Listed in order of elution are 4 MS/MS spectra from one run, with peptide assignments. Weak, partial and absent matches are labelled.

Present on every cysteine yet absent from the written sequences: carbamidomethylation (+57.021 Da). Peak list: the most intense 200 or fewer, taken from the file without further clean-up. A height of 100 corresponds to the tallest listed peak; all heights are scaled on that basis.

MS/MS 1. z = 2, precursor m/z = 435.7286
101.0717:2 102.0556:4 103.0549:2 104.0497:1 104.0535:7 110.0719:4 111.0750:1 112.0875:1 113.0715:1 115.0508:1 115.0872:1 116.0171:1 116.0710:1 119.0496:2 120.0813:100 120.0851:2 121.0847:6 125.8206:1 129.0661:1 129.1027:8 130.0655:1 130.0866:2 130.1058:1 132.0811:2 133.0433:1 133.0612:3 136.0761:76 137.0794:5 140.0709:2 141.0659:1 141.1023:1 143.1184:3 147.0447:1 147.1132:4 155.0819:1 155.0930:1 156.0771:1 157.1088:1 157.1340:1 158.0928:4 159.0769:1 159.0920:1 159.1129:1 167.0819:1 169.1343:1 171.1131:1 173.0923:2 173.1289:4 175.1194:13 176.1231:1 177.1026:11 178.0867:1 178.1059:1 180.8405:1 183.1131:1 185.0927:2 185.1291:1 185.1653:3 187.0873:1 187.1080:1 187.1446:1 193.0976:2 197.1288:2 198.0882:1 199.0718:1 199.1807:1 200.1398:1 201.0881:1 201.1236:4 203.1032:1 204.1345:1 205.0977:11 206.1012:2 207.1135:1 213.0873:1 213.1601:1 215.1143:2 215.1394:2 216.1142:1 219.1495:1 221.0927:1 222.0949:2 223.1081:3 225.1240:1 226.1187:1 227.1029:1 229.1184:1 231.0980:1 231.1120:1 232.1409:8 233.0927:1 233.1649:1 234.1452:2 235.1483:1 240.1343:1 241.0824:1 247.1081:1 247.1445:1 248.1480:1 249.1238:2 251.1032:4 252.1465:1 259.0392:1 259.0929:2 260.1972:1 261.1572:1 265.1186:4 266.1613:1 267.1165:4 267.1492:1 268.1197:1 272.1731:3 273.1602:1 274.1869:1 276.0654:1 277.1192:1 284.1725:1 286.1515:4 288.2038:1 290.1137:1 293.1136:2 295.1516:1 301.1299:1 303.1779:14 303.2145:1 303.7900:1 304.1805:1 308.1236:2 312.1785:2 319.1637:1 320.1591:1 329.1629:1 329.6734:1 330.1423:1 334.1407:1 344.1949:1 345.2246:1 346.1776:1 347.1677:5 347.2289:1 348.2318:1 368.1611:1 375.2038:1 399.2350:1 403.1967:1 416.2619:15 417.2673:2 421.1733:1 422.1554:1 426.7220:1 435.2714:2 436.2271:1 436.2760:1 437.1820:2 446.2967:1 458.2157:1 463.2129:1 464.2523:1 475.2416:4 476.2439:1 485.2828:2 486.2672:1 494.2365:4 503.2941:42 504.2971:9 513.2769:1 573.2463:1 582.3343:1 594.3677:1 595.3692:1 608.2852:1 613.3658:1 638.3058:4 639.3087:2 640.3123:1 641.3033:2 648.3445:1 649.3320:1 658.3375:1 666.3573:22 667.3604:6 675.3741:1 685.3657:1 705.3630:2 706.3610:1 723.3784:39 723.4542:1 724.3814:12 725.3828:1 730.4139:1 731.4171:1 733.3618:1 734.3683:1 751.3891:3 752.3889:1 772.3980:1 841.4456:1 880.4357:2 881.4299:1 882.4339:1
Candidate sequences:
* FGYSIAGR (prob. 99%)
Molecular formula: C40H59N11O11 | Specificity: one end was not made by the enzyme | Residues whose order the peaks leave open: none
Peak assignments: internal-AG-CO at 101.0717, imm R-NH3 at 112.0875, imm F at 120.0813, imm F iso1 at 121.0847, internal-AG at 129.0661, imm Y at 136.0761, imm Y iso1 at 137.0794, y(1)-H2O at 157.1088, internal-IA-CO at 157.1340, y(1)-NH3 at 158.0928, internal-SI-CO at 173.1289, y(1) at 175.1194, y(1) iso1 at 176.1231, a(2) at 177.1026, a(2) iso1 at 178.1059, internal-SI-H2O at 183.1131, internal-IA at 185.1291, b(2)-H2O at 187.0873, internal-GY-CO at 193.0976, internal-SI at 201.1236, b(2) at 205.0977, b(2) iso1 at 206.1012, y(2)-NH3 at 215.1143, internal-GY at 221.0927, internal-YS-CO at 223.1081, y(2) at 232.1409, internal-YS-H2O at 233.0927, internal-YS at 251.1032, y(3)-NH3 at 286.1515, internal-GYS-H2O at 290.1137, y(3) at 303.1779, y(3) iso1 at 304.1805, internal-GYS at 308.1236, b(3) at 368.1611, y(4)-NH3 at 399.2350, y(4) at 416.2619, y(4) iso1 at 417.2673, p-H2O^2 at 426.7220, y(5)-H2O at 485.2828, y(5)-NH3 at 486.2672, y(5) at 503.2941, y(5) iso1 at 504.2971, y(6)-H2O at 648.3445, y(6)-NH3 at 649.3320, y(6) at 666.3573, y(6) iso1 at 667.3604, y(7)-H2O at 705.3630, y(7)-H2O iso1 at 706.3610, y(7) at 723.3784, y(7) iso1 at 724.3814, y(7) iso2 at 725.3828

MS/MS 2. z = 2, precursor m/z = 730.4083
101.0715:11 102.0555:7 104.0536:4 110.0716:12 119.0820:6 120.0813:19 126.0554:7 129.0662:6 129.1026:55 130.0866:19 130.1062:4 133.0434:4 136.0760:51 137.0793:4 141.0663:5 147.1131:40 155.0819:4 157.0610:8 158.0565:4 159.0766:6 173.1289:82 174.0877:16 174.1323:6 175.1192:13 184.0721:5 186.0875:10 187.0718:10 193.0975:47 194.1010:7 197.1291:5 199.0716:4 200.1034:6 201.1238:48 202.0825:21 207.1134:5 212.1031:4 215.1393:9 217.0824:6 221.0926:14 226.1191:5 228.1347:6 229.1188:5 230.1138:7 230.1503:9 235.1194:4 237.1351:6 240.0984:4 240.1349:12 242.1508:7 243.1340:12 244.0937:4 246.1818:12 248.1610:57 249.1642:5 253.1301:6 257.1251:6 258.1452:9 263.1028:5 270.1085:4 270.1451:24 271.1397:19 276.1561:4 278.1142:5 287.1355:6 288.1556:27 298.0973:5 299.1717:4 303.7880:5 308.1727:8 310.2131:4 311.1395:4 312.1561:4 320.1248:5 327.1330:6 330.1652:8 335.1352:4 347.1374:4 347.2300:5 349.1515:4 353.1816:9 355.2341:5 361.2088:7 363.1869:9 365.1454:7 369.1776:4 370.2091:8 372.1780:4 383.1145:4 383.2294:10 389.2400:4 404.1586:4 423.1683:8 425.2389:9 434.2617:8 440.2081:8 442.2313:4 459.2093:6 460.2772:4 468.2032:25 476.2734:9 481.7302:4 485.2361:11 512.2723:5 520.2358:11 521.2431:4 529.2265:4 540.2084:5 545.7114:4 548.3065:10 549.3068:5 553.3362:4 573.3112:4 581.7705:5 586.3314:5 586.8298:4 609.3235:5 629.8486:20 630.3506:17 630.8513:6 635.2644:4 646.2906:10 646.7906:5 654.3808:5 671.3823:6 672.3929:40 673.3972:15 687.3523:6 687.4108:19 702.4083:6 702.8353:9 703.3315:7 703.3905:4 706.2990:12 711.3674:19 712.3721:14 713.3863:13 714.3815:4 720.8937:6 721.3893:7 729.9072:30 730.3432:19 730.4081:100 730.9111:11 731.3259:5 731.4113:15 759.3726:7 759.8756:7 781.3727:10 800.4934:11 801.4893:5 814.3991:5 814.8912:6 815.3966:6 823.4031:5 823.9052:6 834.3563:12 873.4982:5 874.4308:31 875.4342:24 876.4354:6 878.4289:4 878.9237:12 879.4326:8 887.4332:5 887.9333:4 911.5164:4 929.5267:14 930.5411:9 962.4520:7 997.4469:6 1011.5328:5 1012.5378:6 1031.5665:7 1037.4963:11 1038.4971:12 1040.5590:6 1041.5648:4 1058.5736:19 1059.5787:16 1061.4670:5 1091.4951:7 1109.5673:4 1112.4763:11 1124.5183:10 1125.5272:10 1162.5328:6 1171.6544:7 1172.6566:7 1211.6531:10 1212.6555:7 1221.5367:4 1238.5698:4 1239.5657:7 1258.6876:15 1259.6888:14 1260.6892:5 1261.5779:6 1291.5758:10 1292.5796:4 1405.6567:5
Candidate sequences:
* SLSLEEKPVLDTK as its M+1 isotope (prob. 99%)
Molecular formula: C64H111N15O23 | Residues whose order the peaks leave open: S1-L2, P8-V9
Peak assignments: imm E at 102.0555, y(1)-H2O at 129.1026, y(1)-NH3 at 130.0866, y(1)-H2O iso1 at 130.1062, y(1) at 147.1131, a(2) at 173.1289, a(2) iso1 at 174.1323, b(2) at 201.1238, y(2)-H2O at 230.1503, y(2) at 248.1610, y(2) iso1 at 249.1642, b(3)-H2O at 270.1451, b(3) at 288.1556, internal-PVL at 310.2131, internal-SLE-H2O at 312.1561, internal-SLE at 330.1652, y(3) at 363.1869, internal-LEE at 372.1780, b(4)-H2O at 383.2294, internal-PVLD at 425.2389, internal-SLEE at 459.2093, y(4) at 476.2734, b(5)-H2O at 512.2723, y(10)^2 at 586.3314, y(10)^2 iso1 at 586.8298, y(11)^2 at 629.8486, y(11)^2 iso1 at 630.3506, y(11)^2 iso2 at 630.8513, y(6)-H2O at 654.3808, y(6) at 672.3929, y(6) iso1 at 673.3972, p-NH3^2 at 721.3893, p^2 at 729.9072, p^2 iso1 at 730.4081, p^2 iso2 at 730.9111, p^2 iso3 at 731.4113, y(7) at 800.4934, y(8)-H2O at 911.5164, y(8) at 929.5267, y(9)-H2O at 1040.5590, y(9)-H2O iso1 at 1041.5648, y(9) at 1058.5736, y(9) iso1 at 1059.5787, y(10) at 1171.6544, y(10) iso1 at 1172.6566, b(11) at 1211.6531, b(11) iso1 at 1212.6555, y(11) at 1258.6876, y(11) iso1 at 1259.6888, y(11) iso2 at 1260.6892

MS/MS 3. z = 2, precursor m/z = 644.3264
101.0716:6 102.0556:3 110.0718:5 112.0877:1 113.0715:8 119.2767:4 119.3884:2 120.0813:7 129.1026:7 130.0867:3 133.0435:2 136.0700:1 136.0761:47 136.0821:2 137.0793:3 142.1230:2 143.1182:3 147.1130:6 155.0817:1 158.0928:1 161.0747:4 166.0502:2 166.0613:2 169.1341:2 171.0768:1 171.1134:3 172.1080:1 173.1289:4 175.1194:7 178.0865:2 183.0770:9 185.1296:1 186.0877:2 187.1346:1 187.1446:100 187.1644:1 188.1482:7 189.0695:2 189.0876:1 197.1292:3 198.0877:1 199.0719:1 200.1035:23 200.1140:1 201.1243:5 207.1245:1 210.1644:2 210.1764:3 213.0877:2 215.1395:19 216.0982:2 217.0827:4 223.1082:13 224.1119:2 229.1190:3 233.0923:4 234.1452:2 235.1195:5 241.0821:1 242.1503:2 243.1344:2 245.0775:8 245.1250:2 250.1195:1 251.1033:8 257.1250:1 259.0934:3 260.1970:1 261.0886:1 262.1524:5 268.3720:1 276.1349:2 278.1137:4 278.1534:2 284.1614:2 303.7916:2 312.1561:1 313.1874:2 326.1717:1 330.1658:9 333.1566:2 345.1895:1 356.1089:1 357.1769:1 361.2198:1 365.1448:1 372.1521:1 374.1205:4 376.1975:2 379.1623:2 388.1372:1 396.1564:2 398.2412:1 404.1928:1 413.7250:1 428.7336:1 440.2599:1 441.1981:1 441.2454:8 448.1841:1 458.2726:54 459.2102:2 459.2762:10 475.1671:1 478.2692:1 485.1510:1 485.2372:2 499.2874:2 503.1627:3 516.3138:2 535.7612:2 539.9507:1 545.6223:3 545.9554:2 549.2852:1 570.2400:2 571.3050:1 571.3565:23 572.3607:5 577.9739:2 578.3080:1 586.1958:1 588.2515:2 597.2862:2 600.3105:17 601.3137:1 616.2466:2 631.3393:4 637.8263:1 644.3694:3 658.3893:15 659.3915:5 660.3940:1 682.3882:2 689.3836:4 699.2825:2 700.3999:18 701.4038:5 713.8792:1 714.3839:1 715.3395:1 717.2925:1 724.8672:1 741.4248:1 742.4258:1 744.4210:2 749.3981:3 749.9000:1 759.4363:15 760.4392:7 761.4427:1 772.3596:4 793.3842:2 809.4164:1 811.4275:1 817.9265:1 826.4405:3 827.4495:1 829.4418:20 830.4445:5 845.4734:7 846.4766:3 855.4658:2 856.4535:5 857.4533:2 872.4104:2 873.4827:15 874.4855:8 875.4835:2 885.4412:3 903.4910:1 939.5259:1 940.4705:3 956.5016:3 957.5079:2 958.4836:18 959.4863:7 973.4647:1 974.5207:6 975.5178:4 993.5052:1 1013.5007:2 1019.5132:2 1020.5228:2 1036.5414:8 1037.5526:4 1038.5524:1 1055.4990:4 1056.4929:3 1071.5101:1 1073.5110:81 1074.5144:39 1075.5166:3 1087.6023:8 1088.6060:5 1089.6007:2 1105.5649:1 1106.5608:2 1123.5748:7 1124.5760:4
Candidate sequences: no confident match

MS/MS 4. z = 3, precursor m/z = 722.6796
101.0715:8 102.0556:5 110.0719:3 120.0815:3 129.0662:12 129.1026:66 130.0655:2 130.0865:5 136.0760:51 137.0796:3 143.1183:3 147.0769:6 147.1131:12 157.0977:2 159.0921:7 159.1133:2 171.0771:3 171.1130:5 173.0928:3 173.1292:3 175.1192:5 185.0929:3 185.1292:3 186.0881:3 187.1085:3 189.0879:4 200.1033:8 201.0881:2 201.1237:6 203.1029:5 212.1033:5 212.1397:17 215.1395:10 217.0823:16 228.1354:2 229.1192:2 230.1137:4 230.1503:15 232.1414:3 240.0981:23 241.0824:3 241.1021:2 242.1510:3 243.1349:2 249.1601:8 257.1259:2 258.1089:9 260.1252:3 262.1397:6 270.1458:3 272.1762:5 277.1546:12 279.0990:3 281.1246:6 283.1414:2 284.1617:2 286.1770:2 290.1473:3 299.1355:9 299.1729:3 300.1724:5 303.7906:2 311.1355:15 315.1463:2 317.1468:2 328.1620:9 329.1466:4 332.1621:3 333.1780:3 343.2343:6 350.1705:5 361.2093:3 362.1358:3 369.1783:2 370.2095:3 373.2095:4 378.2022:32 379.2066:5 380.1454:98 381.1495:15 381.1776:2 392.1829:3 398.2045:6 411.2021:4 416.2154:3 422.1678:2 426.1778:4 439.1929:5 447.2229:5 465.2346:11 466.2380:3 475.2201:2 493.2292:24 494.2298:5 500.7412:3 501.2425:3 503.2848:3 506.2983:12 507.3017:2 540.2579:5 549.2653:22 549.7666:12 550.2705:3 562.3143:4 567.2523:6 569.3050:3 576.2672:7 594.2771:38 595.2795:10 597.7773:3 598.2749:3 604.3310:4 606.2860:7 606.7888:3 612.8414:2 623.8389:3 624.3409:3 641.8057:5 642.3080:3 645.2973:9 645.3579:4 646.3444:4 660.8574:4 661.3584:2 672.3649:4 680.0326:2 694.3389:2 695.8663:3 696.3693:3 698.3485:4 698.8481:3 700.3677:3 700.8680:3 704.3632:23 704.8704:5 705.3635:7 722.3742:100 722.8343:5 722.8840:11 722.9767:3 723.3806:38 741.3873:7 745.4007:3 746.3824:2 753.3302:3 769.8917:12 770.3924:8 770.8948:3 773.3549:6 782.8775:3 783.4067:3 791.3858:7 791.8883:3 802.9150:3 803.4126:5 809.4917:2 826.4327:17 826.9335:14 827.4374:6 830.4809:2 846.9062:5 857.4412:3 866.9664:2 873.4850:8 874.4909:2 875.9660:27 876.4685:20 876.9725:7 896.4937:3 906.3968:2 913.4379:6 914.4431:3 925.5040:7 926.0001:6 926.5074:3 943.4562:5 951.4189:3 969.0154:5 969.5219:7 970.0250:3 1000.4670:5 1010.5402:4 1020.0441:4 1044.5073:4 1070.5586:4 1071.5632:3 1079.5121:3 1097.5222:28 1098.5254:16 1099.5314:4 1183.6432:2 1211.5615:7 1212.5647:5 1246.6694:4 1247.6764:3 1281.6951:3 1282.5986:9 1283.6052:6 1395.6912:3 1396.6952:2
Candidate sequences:
* EQAQQWLANPSGDHTGLGEK (prob. 99%)
Molecular formula: C92H140N28O33 | Specificity: one end was not made by the enzyme | Residues whose order the peaks leave open: E1-Q2, G12-D13, G16-L17, G18-E19
Peak assignments: imm Q at 101.0715, a(1) at 102.0556, imm H at 110.0719, y(1)-H2O at 129.1026, y(1)-NH3 at 130.0865, y(1) at 147.1131, imm W at 159.0921, internal-GLG at 228.1354, a(2) at 230.1137, b(2)-H2O at 240.0981, b(2)-NH3 at 241.0824, b(2)-H2O iso1 at 241.1021, b(2) at 258.1089, internal-NPS-H2O at 281.1246, internal-ANP at 283.1414, internal-NPS at 299.1355, internal-LAN at 299.1729, b(3)-H2O at 311.1355, internal-QAQ at 328.1620, b(3) at 329.1466, y(3) at 333.1780, b(4)-H2O at 439.1929, y(10)^2 at 500.7412, y(10)^2 iso1 at 501.2425, y(5) at 503.2848, y(11)-H2O^2 at 540.2579, y(11)^2 at 549.2653, y(11)^2 iso1 at 549.7666, y(11)^2 iso2 at 550.2705, b(5)-H2O at 567.2523, y(12)-NH3^2 at 597.7773, y(12)-NH3^2 iso1 at 598.2749, y(6) at 604.3310, y(12)^2 at 606.2860, y(12)^2 iso1 at 606.7888, y(13)^2 at 641.8057, y(13)^2 iso1 at 642.3080, y(14)^2 at 698.3485, y(14)^2 iso1 at 698.8481, y(7) at 741.3873, b(6)-H2O at 753.3302, y(15)-NH3^2 at 782.8775, y(15)^2 at 791.3858, y(15)^2 iso1 at 791.8883, y(16)-NH3^2 at 846.9062, y(9) at 913.4379, y(9) iso1 at 914.4431, y(10) at 1000.4670, y(11)-H2O at 1079.5121, y(11) at 1097.5222, y(11) iso1 at 1098.5254, y(11) iso2 at 1099.5314, y(12) at 1211.5615, y(12) iso1 at 1212.5647, y(13) at 1282.5986, y(13) iso1 at 1283.6052, y(14) at 1395.6912, y(14) iso1 at 1396.6952

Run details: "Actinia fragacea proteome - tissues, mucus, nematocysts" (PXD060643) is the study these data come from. Sample from Actinia fragacea. The sample: extract: SDT buffer protein extract, trypsin digest. The peptides result from digestion with trypsin. Fragmentation was carried out by HCD, with Q Exactive HF as the instrument.